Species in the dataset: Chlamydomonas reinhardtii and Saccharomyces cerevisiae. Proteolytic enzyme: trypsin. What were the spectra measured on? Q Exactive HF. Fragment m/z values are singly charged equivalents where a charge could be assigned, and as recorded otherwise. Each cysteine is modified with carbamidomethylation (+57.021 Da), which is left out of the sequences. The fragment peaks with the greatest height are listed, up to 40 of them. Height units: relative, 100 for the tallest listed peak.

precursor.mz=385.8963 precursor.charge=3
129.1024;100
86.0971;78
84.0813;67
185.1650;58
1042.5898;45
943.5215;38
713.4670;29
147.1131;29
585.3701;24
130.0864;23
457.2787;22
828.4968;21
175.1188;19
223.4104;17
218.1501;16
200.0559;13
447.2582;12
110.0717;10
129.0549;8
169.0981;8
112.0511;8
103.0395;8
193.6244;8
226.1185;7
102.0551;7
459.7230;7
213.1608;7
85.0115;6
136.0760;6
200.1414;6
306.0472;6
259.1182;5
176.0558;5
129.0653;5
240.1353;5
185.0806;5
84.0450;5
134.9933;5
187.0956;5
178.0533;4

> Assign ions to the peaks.
  129.1024 y1-H2O
  86.0971 imm(L/I)
  84.0813 imm(K-NH3)
  185.1650 a2
  1042.5898 y10
  943.5215 y9
  713.4670 y7
  147.1131 y1
  585.3701 y6
  130.0864 y1-NH3
  457.2787 y5
  828.4968 y8
  218.1501 y2
  169.0981 internal AP
  193.6244 y4 2+
  213.1608 b2
  200.1414 y2-H2O
  240.1353 internal APA

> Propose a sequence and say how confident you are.
LVDDKKAPAAK
Certainty: 0.99
Lower-ranked matches: nothing close

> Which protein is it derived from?
Glutamate--tRNA ligase, cytoplasmic (GUS1, P46655, Saccharomyces cerevisiae), residues 37 to 47.

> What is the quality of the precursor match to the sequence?
We calculate m/z 385.8959, so the error is +1.0 ppm.

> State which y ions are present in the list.
y1, y2, y4, y5, y6, y7, y8, y9 and y10.